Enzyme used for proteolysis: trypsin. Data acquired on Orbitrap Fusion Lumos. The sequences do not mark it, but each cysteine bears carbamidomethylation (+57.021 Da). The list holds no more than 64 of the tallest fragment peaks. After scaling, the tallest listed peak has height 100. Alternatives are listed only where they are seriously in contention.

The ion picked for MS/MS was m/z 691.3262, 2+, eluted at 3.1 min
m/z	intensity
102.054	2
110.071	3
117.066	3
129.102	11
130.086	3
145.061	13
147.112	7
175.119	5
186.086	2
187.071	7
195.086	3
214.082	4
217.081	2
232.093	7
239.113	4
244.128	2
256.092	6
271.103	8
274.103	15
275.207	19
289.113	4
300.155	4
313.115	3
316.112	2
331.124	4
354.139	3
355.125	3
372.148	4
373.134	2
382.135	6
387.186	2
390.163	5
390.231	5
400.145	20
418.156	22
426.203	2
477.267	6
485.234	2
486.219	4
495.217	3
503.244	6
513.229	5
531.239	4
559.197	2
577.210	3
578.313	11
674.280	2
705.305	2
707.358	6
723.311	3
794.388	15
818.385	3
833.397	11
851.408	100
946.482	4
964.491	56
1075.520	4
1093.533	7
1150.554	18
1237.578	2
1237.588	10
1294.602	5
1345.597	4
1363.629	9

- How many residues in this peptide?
  14 residues long.

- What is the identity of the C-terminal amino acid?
  Lysine, K.

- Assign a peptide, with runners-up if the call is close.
  1. SGSGEIGSETSDKK	99%

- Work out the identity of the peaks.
  102.054 is immonium E, 117.066 is a2, 129.102 is y1-H2O, 130.086 is y1-NH3, 145.061 is b2, 147.112 is y1, 187.071 is internal GE, 214.082 is b3-H2O, 217.081 is internal SE, 232.093 is b3, 244.128 is internal DK, 256.092 is internal SGE-H2O, 271.103 is b4-H2O, 274.103 is internal SGE, 275.207 is y2, 289.113 is b4, 300.155 is internal GEI, 331.124 is internal GSGE, 387.186 is internal SGEI, 390.163 is a5, 390.231 is y3, 400.145 is b5-H2O, 418.156 is b5, 426.203 is y8++, 477.267 is y4, 503.244 is a6, 513.229 is b6-H2O, 531.239 is b6, 578.313 is y5, 707.358 is y6, 794.388 is y7, 833.397 is y8-H2O, 851.408 is y8, 946.482 is y9-H2O, 964.491 is y9, 1075.520 is y10-H2O, 1093.533 is y10, 1150.554 is y11, 1237.588 is y12, 1294.602 is y13

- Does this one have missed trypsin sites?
  1 found, after K13.

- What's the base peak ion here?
  What appears at m/z 851.408 is y8, namely the last 8 residues (GSETSDKK), charge 1+.

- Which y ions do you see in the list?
  y1, y2, y3, y4, y5, y6, y7, y8, y9, y10, y11, y12 and y13.